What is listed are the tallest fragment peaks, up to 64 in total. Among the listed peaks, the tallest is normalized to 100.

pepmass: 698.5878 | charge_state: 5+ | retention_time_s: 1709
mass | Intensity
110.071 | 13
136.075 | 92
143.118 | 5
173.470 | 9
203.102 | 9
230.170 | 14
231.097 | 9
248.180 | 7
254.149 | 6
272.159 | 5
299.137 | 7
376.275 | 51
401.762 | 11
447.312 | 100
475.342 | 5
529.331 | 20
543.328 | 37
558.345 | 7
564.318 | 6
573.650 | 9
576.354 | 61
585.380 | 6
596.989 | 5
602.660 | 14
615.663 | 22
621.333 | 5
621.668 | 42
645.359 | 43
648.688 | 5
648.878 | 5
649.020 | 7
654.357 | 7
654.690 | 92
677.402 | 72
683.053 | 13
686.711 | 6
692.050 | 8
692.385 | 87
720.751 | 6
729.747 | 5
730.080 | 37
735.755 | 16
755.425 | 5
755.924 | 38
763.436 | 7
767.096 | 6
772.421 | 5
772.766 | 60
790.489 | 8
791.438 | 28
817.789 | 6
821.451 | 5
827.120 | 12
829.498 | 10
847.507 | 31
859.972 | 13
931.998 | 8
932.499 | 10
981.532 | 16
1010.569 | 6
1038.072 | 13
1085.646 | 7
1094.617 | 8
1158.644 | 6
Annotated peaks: 110.071 H immonium; 136.075 Y immonium; 203.102 internal-TE-CO; 230.170 whole tag; 231.097 internal-TE; 254.149 internal-GLT-H2O; 272.159 internal-GLT; 376.275 y1; 401.762 b3(2+); 447.312 y2; 543.328 b5(2+); 558.345 y3-H2O; 573.650 b11(3+); 576.354 y3; 602.660 b12(3+); 621.668 b13(3+); 648.878 b7(2+); 654.690 b14(3+); 677.402 y4; 692.385 b15(3+); 730.080 b16(3+); 755.425 y11-H2O(2+); 755.924 b9(2+); 772.766 b17(3+); 790.489 y5; 791.438 b10(2+); 827.120 b18(3+); 829.498 y6-H2O; 847.507 y6; 859.972 b11(2+); 931.998 b13(2+); 932.499 b13(2+) isotope; 981.532 b14(2+); 1010.569 y7; 1038.072 b15(2+); 1085.646 b5; 1094.617 b16(2+); 1158.644 b17(2+)
What it could be:
* [TMT6plex]-TK[TMT6plex]NPWPNVDAHSGVLLQYYGLTEAK[TMT6plex]: 99%
Modifications: a TMT 6/10/11-plex tag on the N-terminus, a TMT 6/10/11-plex tag on K2 and a TMT 6/10/11-plex tag on K25
Chemical formula: C152[13C]12H253N36[15N]3O44
Monoisotopic mass: 3487.9072 Da
Precursor error: -1.3 ppm
Bond coverage: 19 of 24
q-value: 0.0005
Taxon: Chaetomium thermophilum
Residues whose order the peaks leave open: T1-N3, P4-W5, P6-N7, V8-D9

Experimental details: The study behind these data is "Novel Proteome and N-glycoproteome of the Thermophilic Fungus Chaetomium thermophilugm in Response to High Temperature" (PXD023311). organism=Thermochaetoides thermophila. The sample: strain: CGMCC 3.17990; material: mycelium; medium: CCM medium; time: 3 days growth; temperature: 30, 50 and 55 °C mixed in one TMT set; fraction: 18. Protease for the digest: trypsin. The fragmentation method was HCD, and the measurements were made on Q Exactive Plus.